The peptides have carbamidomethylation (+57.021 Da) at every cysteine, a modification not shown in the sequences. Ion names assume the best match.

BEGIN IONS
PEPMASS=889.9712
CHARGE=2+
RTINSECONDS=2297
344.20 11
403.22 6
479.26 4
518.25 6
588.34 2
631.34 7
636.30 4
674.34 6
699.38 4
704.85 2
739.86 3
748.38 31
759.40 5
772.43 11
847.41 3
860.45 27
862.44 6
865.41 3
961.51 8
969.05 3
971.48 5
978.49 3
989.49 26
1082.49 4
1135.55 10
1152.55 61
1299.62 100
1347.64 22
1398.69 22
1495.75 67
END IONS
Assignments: 518.25 -> y5; 631.34 -> y6 +I; 759.40 -> y7 +Q; 860.45 -> y8 +T; 989.49 -> y9 +E; 1152.55 -> y10 +Y; 1299.62 -> y11 +F; 1398.69 -> y12 +V; 1495.75 -> y13 +P; 748.38 -> y13 2+; 971.48 -> y9-H2O; 739.86 -> y13-NH3 2+; 636.30 -> PVFYE internal
Potential peptides: {"IGIPVFYETQIDNAAK": "confident, 99%"}
Formula: C82H127N19O25 | Calculated monoisotopic mass: 1777.9251 Da | Explained intensity: 77% | Bonds covered: 9 of 15 | Measured neutral mass: 1777.928 Da

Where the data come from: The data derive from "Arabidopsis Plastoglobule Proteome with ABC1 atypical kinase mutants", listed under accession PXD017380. Source species: Arabidopsis thaliana. Recorded for this sample: strain: Col-0; time: 2.5 weeks growth; medium: soil, 16 hour photoperiod. Proteolytic enzyme: trypsin. Acquisition was done on Q Exactive.